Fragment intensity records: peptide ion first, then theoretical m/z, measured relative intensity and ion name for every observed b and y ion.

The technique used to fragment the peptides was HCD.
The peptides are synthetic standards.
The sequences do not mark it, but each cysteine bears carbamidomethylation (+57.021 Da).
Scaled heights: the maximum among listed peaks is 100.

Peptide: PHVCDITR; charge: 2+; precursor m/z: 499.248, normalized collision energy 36
[
763.38; 100.00% y_6
235.12; 76.95% b_2
664.31; 72.31% y_5
450.72; 51.86% y_7²⁺
389.25; 27.08% y_3
175.12; 24.29% y_1
900.44; 19.37% y_7
504.28; 6.02% y_4
334.19; 5.06% b_3
276.17; 1.86% y_2
609.24; 1.86% b_5
]

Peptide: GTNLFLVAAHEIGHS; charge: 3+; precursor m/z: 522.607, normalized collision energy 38
[
821.39; 100.00% y_8
460.73; 89.99% y_9²⁺
411.20; 76.17% y_8²⁺
679.32; 68.36% y_6
273.12; 64.11% b_3
413.21; 63.87% y_4
340.16; 62.30% y_6²⁺
920.46; 58.98% y_9
517.27; 57.03% y_10²⁺
159.08; 56.93% b_2
750.35; 53.03% y_7
243.11; 46.61% y_2
542.26; 45.02% y_5
300.13; 42.26% y_3
375.68; 38.01% y_7²⁺
590.81; 25.12% y_11²⁺
1033.54; 23.61% y_10
386.20; 16.32% b_4
1180.61; 8.31% y_11
106.05; 8.24% y_1
647.35; 4.57% y_12²⁺
533.27; 3.47% b_5
]

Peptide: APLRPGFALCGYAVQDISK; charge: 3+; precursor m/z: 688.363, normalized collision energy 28
[
687.85; 100.00% b_13²⁺
810.46; 88.28% b_8
980.50; 85.21% y_9
760.42; 84.72% y_7
689.38; 76.37% y_6
462.28; 71.58% b_9²⁺
923.55; 64.89% b_9
1140.54; 53.56% y_10
590.31; 40.67% y_5
652.33; 36.91% b_12²⁺
570.77; 36.62% y_10²⁺
542.29; 34.99% b_10²⁺
405.73; 29.47% b_8²⁺
739.42; 24.22% b_7
438.28; 20.68% b_4
234.14; 18.71% y_2
948.00; 15.72% y_17²⁺
147.11; 11.89% y_1
370.22; 11.36% b_7²⁺
1083.58; 9.75% b_10
858.93; 9.36% b_16²⁺
627.31; 7.73% y_11²⁺
737.39; 6.54% b_14²⁺
347.23; 6.16% y_3
169.10; 5.26% b_2
380.71; 4.55% y_7²⁺
]